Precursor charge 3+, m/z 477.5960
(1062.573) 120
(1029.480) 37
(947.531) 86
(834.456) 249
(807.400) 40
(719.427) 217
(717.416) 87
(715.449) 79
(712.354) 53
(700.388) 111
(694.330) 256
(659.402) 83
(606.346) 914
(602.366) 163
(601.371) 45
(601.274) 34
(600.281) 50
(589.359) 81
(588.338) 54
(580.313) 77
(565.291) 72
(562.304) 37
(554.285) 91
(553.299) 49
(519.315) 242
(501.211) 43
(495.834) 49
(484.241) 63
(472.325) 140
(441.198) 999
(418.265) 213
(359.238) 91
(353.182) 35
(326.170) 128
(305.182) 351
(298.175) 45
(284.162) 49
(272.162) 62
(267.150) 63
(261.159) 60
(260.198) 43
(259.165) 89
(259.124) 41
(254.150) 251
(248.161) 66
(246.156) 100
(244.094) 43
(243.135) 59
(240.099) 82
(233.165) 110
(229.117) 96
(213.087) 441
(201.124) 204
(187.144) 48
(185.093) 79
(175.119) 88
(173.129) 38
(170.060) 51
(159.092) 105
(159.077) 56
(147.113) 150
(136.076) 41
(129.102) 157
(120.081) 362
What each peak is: y1-H2O = 129.102, y1 = 147.113, b2 = 159.077, int PD-CO = 185.093, y4-NH3 2+ = 201.124, int PD = 213.087, int DI = 229.117, y2 = 248.161, b3-H2O = 254.150, b3 = 272.162, int SIP = 298.175, y3 = 305.182, int IPD = 326.170, y4 = 418.265, int PDID = 441.198, b5 = 484.241, y5 = 519.315, int PDIDI = 554.285, y11 2+ = 580.313, y6-H2O = 588.338, y6 = 606.346, b7 = 712.354, y7 = 719.427, y8 = 834.456, y9 = 947.531, y10 = 1062.573
Proposed peptides:
- ASIPDIDISTIGTK	very high, 99%
Modified residues: none
Share of listed intensity explained: 64%
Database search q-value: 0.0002
Protein match: Phosphoglucomutase (SMACR_04221, A0A8S8ZTC5)
Protein's organism: Sordaria macrospora

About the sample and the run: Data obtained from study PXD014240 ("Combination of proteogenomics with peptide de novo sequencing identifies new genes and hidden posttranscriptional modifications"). The sample was taken from Sordaria macrospora. Proteolysis: trypsin.